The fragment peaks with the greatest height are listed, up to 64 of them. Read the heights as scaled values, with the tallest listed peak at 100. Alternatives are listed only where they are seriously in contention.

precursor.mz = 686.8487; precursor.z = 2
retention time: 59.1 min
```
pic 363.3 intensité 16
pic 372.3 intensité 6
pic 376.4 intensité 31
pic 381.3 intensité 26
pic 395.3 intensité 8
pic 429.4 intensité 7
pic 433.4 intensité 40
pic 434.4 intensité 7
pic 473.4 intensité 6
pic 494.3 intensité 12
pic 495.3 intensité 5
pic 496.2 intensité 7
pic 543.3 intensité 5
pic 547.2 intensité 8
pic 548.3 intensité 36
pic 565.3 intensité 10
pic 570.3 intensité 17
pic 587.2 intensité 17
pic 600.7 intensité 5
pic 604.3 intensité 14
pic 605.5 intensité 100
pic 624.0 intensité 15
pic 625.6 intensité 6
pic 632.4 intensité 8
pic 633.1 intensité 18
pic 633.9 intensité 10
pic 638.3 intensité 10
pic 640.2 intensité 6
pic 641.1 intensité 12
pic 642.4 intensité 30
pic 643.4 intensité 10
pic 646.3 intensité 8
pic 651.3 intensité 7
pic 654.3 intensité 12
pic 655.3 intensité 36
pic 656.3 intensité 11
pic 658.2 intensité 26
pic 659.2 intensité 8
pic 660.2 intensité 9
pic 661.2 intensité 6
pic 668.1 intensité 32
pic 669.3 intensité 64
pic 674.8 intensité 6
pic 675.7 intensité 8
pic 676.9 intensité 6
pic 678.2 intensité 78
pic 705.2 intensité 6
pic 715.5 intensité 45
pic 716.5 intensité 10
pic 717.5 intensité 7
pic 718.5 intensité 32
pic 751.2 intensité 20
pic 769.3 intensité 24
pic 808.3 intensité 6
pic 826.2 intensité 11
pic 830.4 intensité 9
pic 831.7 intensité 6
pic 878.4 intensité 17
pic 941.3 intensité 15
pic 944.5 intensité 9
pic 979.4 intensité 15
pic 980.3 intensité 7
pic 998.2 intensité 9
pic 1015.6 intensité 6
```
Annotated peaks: 376.4 y1; 715.5 y4; 830.4 y5; 944.5 y6; 1015.6 y7; 565.3 y8++; 429.4 b4; 543.3 b5; 658.2 b6; 640.2 b6-H2O; 641.1 b6-NH3; 979.4 b9-H2O; 678.2 p-H2O++; 659.2 b6 iso1; 716.5 y4 iso1
Best hit: NENANDPELK[TMT6plex], firm, 99%
Formula: C54[13C]4H94N15[15N]O22
Theoretical neutral mass: 1371.6833 Da
Precursor mass error: -0.3 ppm
Share of listed intensity explained: 26%
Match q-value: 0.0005
Protein: DnaJ homolog subfamily C member 10 (Dnajc10, Q9DC23)
Location: 376-385
Protein's organism: Mus musculus
Observed mass: 1371.683 Da
Order not shown by the fragments: N1-E2, P7-L9

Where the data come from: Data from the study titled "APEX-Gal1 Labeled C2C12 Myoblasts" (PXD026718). Sample species: Mus musculus. Conditions of this sample: strain: C2C12; material: myoblast cells; treatment: APEX-galectin-1 proximity labeling; extract: streptavidin enrichment of biotinylated proteins. Cleavage enzyme: trypsin. Fragment spectra were generated by CID and measured on Orbitrap Fusion. Fragments were measured at unit resolution, so match them within 0.5 m/z.